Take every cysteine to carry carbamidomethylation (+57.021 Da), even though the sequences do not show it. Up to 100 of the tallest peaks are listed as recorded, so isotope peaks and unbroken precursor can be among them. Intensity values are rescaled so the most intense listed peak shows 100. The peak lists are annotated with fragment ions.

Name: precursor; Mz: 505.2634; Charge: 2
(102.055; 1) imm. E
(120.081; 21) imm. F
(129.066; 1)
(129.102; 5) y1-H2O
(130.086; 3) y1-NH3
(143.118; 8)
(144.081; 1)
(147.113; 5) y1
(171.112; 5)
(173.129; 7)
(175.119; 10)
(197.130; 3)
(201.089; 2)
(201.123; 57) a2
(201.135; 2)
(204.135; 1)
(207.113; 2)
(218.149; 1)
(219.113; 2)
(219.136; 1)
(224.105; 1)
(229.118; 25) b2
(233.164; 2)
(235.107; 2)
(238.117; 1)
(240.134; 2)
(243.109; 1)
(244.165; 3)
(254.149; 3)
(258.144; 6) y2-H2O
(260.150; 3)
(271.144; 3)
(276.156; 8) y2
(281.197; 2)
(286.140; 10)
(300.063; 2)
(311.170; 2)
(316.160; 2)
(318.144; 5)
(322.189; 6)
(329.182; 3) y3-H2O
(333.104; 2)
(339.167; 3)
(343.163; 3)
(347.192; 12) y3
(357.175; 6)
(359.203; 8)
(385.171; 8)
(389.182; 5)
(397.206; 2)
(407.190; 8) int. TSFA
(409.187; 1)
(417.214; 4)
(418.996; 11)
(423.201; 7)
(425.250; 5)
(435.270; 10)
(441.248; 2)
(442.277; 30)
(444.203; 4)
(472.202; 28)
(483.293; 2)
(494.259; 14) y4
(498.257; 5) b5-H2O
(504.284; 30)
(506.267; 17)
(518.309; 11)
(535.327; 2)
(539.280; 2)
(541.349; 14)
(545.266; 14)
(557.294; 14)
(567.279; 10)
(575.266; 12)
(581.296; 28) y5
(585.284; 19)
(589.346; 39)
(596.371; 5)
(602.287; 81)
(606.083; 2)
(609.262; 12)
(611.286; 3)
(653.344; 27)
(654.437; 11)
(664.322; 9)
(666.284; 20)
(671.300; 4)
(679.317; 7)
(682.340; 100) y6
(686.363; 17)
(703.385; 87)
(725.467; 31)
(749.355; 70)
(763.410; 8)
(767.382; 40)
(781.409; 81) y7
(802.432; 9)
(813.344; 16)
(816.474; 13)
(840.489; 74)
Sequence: DLVTSFAEK (prob. 0.99)
Mass error: -0.5 ppm
Share of listed intensity explained: 28%
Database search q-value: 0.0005
Measured neutral mass: 1008.512 Da
Stretches of unproven order: D1-L2
Probable co-eluting peptide: SPTGEIIFGGETM(+15.99)R, 3+, precursor 504.25. Ions: 175.12 y1, 286.14 b3, 343.16 b4, 423.20 y3, 472.20 b5, 585.28 b6, 609.26 y5, 666.28 y6

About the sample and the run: Sampled organism(s): Chlamydomonas reinhardtii. Conditions of this sample: material: cells, membrane-enriched pellet; treatment: UV-B; time: 16 h; medium: High Salt Medium. The digest was prepared with trypsin. Which instrument? Q Exactive HF.